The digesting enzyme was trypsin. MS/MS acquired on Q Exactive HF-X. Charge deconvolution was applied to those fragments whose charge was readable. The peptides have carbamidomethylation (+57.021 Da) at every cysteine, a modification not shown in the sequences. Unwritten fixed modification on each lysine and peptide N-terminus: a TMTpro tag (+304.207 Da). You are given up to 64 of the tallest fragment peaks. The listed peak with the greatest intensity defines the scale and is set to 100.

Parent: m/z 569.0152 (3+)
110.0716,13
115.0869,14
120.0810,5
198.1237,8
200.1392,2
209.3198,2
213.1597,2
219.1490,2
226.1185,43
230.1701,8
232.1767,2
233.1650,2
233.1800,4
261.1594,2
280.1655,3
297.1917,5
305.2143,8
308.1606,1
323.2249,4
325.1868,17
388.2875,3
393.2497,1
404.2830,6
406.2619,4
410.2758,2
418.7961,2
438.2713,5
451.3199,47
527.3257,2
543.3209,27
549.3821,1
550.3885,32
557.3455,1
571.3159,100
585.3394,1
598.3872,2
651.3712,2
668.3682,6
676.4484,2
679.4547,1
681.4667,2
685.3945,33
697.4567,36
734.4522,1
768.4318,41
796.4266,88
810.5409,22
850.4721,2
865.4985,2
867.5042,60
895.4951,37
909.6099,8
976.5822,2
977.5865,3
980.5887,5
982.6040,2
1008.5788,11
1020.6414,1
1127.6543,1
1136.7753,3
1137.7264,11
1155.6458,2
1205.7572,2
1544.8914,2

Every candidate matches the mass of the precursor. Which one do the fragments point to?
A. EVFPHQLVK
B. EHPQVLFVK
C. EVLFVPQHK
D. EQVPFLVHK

EHPQVLFVK (B).

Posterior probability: 99%
Fragment matches: 110.0716 is immonium H; 120.0810 is immonium F; 198.1237 is int. PQ-28; 213.1597 is int. VL; 226.1185 is int. PQ; 233.1650 is int. LF-28; 261.1594 is int. LF; 305.2143 is cleaved tag; 325.1868 is int. PQV; 406.2619 is a1; 438.2713 is int. PQVL; 451.3199 is y1; 543.3209 is a2; 550.3885 is y2; 571.3159 is b2; 585.3394 is int. PQVLF; 668.3682 is b3; 697.4567 is y3; 768.4318 is a4; 796.4266 is b4; 810.5409 is y4; 867.5042 is a5; 895.4951 is b5; 909.6099 is y5; 980.5887 is a6; 1008.5788 is b6; 1020.6414 is y6-17; 1127.6543 is a7; 1155.6458 is b7